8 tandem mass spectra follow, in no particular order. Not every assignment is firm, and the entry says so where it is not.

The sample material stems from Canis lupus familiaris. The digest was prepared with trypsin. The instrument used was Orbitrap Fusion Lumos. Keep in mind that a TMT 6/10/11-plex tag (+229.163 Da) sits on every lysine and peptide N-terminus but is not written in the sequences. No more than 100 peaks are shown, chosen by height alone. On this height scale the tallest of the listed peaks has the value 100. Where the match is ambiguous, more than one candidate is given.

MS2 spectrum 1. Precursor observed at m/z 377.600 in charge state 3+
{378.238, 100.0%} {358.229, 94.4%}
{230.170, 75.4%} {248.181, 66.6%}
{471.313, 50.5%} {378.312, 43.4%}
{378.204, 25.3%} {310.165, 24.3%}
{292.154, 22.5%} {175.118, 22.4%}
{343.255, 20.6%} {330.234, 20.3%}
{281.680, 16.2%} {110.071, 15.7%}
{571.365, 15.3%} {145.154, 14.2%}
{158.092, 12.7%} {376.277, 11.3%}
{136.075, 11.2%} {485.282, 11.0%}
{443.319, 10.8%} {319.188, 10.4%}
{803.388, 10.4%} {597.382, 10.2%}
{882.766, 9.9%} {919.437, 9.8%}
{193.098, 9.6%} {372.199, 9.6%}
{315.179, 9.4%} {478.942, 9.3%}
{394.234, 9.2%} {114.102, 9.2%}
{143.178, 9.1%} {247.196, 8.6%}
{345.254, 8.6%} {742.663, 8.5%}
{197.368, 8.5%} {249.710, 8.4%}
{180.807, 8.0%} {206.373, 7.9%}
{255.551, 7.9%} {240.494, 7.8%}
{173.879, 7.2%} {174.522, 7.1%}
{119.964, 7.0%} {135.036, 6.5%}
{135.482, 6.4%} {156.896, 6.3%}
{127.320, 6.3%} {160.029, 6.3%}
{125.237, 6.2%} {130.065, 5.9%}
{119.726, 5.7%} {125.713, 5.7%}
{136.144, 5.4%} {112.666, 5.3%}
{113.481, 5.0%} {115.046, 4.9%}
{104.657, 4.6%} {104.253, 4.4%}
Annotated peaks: nothing assigned
Leading candidate: unidentified

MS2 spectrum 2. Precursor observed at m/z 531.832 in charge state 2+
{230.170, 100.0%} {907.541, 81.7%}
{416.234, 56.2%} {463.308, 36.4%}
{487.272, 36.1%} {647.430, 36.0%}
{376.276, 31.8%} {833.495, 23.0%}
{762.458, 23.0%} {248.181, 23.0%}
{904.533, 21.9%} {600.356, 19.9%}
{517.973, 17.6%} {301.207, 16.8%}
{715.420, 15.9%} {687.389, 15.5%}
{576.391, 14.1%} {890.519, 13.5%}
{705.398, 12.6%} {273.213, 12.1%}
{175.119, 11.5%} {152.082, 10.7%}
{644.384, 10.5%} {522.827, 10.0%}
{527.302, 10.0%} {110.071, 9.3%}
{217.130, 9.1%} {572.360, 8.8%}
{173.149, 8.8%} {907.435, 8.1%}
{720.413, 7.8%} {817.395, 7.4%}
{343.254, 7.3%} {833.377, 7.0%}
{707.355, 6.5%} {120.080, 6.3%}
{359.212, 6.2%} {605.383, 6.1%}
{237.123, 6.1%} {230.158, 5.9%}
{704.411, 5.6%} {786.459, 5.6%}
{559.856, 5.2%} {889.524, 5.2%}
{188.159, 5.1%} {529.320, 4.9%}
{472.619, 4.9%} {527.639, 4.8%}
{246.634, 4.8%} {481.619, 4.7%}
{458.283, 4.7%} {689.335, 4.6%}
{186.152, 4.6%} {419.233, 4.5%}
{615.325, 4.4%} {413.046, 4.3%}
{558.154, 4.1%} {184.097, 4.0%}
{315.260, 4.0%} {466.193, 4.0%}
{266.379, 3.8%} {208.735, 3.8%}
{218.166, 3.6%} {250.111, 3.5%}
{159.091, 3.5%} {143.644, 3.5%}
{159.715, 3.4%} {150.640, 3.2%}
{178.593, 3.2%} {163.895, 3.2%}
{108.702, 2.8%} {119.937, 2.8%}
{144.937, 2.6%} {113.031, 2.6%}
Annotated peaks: nothing assigned
Leading candidate: unassigned

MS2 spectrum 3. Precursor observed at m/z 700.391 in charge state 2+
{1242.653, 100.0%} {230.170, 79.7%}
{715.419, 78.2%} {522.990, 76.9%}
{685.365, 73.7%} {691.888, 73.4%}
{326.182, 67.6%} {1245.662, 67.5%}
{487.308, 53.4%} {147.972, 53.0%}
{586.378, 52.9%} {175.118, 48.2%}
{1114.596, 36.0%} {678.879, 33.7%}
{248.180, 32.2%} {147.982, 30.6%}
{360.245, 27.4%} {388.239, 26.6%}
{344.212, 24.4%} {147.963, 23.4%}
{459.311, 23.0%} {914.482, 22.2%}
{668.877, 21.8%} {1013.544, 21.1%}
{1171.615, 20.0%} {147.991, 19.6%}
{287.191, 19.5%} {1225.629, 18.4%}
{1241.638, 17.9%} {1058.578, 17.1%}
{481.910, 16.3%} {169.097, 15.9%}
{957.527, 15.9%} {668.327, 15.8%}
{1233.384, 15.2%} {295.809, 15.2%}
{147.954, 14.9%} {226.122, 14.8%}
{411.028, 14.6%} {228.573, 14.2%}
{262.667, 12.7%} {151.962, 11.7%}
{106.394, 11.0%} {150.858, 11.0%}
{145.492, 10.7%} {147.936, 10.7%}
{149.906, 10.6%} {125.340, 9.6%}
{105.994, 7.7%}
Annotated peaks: 175.118 -> y1; 230.170 -> tag ion; 287.191 -> b1; 326.182 -> y3-NH3; 360.245 -> a2; 388.239 -> b2; 459.311 -> a3; 487.308 -> b3; 586.378 -> b4; 668.327 -> y7-NH3; 685.365 -> y7; 715.419 -> b5
Leading candidate: GTVVEPSGTPAR 85%; something else 15%
Chemical formula: C57[13C]4H103N16[15N]O20; Theoretical neutral mass: 1398.7670 Da

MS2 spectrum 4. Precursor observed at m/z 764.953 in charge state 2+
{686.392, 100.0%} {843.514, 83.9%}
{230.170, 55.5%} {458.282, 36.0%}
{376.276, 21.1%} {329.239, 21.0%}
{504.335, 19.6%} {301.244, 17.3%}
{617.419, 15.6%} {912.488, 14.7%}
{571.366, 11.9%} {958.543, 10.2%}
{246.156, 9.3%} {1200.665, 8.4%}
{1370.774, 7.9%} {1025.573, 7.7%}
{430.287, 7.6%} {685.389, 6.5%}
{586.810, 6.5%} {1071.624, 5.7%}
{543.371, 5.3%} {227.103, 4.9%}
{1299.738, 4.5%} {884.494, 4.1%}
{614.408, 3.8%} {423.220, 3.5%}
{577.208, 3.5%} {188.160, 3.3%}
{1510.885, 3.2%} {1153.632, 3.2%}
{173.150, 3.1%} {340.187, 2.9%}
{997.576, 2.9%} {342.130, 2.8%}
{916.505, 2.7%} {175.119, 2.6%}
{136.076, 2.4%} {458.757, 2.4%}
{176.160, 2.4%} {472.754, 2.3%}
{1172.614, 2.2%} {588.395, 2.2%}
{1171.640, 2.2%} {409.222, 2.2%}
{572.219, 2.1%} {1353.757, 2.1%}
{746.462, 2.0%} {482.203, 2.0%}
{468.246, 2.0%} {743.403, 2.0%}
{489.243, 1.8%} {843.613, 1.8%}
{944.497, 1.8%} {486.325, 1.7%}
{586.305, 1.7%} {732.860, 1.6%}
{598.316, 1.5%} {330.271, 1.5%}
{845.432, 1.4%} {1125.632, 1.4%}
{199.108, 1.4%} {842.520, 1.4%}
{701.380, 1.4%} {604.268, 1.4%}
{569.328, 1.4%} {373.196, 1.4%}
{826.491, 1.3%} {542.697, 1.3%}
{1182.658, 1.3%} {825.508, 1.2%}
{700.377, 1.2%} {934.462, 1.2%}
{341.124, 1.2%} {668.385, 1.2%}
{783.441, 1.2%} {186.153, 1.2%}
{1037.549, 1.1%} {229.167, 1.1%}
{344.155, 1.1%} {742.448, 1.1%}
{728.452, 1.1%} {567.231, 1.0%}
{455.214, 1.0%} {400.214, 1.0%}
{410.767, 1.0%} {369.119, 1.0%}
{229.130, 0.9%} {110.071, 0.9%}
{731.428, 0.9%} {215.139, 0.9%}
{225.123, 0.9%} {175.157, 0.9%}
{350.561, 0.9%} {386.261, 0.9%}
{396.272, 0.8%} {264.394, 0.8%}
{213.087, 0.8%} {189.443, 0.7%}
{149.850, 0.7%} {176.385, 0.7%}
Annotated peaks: nothing assigned
Leading candidate: unknown

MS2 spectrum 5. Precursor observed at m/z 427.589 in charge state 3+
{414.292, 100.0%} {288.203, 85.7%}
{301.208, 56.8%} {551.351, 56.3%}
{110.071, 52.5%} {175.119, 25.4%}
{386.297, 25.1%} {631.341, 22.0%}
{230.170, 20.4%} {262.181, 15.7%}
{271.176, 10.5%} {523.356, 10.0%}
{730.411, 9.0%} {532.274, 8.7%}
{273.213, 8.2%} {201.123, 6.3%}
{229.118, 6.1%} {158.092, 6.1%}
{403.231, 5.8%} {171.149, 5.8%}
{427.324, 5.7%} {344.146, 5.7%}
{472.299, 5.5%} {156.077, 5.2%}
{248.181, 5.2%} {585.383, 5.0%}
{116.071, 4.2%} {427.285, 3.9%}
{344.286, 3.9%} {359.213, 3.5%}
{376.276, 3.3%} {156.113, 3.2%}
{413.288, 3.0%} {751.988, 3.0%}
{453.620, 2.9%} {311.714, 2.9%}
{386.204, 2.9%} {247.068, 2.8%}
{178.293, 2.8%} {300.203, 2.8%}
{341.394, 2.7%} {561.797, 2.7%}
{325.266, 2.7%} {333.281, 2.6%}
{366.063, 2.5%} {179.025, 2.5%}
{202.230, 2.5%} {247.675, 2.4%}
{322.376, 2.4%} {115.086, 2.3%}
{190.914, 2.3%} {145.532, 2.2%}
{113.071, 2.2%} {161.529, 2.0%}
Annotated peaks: 110.071 -> imm(H); 158.092 -> y1-NH3; 175.119 -> y1; 201.123 -> VE-CO internal; 229.118 -> VE internal; 230.170 -> tag ion; 271.176 -> y2-NH3; 273.213 -> a1; 288.203 -> y2; 301.208 -> b1; 344.146 -> VED internal; 386.204 -> y3-NH3; 386.297 -> a2; 403.231 -> y3; 414.292 -> b2; 523.356 -> a3; 532.274 -> y4; 551.351 -> b3; 631.341 -> y5; 730.411 -> y6
Leading candidate: ALHVVEDLR 99%
Chemical formula: C54[13C]4H98N15[15N]O16; Theoretical neutral mass: 1279.7451 Da; Protein match: PPFIA binding protein 1 (PPFIBP1, A0A8C0Z1S3); Location: 48-56; Protein's organism: Canis lupus

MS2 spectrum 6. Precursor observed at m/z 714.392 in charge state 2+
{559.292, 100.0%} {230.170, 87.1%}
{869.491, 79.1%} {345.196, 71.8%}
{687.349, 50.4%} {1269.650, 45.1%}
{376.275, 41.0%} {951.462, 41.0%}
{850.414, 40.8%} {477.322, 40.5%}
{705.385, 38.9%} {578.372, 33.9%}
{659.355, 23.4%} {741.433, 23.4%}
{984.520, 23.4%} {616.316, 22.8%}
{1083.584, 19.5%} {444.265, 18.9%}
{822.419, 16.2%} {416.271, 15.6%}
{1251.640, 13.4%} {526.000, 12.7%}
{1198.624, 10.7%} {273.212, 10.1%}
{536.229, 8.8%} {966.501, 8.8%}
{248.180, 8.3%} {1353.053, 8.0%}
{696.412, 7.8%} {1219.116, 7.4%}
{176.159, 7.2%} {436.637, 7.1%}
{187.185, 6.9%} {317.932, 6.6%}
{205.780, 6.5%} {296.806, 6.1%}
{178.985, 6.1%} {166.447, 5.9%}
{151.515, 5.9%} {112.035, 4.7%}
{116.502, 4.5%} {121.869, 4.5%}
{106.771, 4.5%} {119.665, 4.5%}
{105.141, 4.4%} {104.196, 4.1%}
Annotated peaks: 230.170 -> tag ion; 345.196 -> b1; 376.275 -> y1; 416.271 -> a2; 444.265 -> b2; 559.292 -> b3; 705.385 -> parent-H2O^2; 869.491 -> y6; 966.501 -> y7-H2O; 984.520 -> y7; 1083.584 -> y8
Leading candidate: DVDAAYTSK 40%; something else 60%

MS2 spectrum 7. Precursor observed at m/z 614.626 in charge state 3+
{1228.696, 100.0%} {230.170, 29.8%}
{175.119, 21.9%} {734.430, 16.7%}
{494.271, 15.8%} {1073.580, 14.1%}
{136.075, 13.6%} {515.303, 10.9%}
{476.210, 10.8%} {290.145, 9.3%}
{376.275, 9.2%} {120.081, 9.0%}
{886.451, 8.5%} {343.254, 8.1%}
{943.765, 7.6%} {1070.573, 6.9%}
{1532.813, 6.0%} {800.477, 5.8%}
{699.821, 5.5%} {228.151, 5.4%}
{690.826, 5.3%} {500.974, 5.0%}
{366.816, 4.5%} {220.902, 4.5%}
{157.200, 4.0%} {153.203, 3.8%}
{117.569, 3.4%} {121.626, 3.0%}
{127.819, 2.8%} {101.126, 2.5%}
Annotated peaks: nothing assigned
Leading candidate: none found

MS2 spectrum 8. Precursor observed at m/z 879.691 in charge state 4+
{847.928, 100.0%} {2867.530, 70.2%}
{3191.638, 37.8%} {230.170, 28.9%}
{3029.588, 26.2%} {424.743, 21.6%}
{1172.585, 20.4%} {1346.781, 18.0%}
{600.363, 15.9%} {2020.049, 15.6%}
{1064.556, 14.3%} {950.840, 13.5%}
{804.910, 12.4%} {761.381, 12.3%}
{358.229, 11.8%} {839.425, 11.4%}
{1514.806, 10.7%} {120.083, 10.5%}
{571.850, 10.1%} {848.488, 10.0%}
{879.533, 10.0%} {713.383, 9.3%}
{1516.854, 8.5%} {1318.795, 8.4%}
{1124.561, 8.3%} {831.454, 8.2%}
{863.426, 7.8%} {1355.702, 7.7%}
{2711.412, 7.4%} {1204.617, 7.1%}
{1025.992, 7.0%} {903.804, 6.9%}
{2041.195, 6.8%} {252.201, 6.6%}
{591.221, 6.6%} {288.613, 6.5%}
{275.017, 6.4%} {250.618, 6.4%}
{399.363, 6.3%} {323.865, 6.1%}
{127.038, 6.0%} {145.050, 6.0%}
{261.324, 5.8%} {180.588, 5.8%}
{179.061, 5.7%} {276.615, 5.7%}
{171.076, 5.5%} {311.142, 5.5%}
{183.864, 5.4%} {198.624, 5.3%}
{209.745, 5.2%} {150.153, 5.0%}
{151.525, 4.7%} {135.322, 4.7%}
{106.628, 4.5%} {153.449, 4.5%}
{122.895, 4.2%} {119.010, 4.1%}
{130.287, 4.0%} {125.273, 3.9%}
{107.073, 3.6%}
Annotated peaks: nothing assigned
Leading candidate: no confident match